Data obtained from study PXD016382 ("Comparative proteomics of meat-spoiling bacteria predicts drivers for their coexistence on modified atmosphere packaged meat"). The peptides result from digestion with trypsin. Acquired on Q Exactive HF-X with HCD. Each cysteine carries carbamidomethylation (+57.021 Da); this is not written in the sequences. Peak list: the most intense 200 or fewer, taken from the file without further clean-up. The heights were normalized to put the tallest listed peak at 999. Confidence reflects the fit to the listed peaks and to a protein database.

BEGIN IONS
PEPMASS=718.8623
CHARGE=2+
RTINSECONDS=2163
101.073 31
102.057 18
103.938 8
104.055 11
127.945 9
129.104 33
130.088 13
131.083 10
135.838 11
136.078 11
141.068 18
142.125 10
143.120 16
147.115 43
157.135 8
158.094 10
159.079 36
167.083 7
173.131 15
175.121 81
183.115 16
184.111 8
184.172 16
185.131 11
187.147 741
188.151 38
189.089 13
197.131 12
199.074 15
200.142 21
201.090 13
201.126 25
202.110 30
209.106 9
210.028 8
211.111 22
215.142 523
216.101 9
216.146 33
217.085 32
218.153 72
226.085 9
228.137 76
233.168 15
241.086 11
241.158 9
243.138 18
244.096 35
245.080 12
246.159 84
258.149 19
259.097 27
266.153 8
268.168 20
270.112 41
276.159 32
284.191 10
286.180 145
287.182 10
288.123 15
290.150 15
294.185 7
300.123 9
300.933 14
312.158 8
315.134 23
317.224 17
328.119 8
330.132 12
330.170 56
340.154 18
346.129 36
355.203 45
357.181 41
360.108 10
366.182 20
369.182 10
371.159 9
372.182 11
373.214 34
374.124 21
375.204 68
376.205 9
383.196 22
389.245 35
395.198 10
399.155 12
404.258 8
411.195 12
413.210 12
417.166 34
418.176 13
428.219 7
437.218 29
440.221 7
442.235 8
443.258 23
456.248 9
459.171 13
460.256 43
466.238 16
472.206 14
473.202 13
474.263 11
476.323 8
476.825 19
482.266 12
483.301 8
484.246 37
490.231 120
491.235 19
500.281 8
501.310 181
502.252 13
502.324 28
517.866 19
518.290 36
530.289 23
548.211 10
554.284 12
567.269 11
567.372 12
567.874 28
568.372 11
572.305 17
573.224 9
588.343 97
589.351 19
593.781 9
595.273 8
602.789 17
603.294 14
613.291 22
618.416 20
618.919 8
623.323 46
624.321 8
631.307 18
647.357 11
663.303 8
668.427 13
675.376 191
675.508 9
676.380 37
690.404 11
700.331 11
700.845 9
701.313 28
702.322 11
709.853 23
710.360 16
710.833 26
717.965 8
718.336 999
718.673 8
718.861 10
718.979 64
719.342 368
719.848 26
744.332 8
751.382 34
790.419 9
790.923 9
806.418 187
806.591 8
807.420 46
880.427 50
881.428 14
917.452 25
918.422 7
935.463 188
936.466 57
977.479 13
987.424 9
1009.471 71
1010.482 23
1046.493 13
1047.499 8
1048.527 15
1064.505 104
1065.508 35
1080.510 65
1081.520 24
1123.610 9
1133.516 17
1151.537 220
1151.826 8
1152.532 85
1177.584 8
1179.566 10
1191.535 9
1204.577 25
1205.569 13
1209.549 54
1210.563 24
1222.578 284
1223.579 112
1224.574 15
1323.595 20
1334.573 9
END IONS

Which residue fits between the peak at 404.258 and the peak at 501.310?
For a gap of 97.052, the match is proline (P), with residue mass 97.053.

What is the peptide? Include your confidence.
- TLASEEMSSPSVAK (confidence 99%)

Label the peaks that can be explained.
147.115: y1; 218.153: y2; 317.224: y3; 404.258: y4; 501.310: y5; 588.343: y6; 675.376: y7; 806.418: y8; 935.463: y9; 1064.505: y10; 1151.537: y11; 1222.578: y12; 215.142: b2; 286.180: b3; 373.214: b4; 502.252: b5; 631.307: b6; 129.104: y1-H2O; 130.088: y1-NH3; 200.142: y2-H2O; 201.126: y2-NH3; 483.301: y5-H2O; 395.198: y8-NH3 2+; 917.452: y9-H2O; 1046.493: y10-H2O; 567.269: y11-H2O 2+; 1204.577: y12-H2O; 602.789: y12-H2O 2+; 197.131: b2-H2O; 268.168: b3-H2O; 355.203: b4-H2O; 484.246: b5-H2O; 613.291: b6-H2O; 744.332: b7-H2O; 187.147: a2; 474.263: a5; 709.853: p-H2O 2+; 718.861: p 2+; 131.083: internal-AS-CO; 141.068: internal-AS-H2O; 157.135: internal-LA-CO; 159.079: internal-AS; 185.131: internal-LA; 189.089: internal-SE-CO; 199.074: internal-SE-H2O; 217.085: internal-SE; 241.086: internal-EE-H2O; 258.149: internal-SVA; 259.097: internal-EE; 270.112: internal-ASE-H2O; 288.123: internal-ASE; 328.119: internal-SEE-H2O; 346.129: internal-SEE; 417.166: internal-ASEE; 102.057: immonium E; 104.055: immonium M; 188.151: a2 M+1; 216.146: b2 M+1; 287.182: b3 M+1; 589.351: y6 M+1; 603.294: y12-H2O 2+ M+1; 676.380: y7 M+1; 710.360: p-H2O 2+ M+1; 807.420: y8 M+1; 936.466: y9 M+1; 1047.499: y10-H2O M+1; 1065.508: y10 M+1; 1152.532: y11 M+1; 1223.579: y12 M+1; 1224.574: y12 M+2

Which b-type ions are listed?
b2, b3, b4, b5 and b6.

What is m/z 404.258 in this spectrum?
What appears at m/z 404.258 is y4, namely the last 4 residues (SVAK), charge 1+.

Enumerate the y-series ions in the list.
y1, y2, y3, y4, y5, y6, y7, y8, y9, y10, y11 and y12.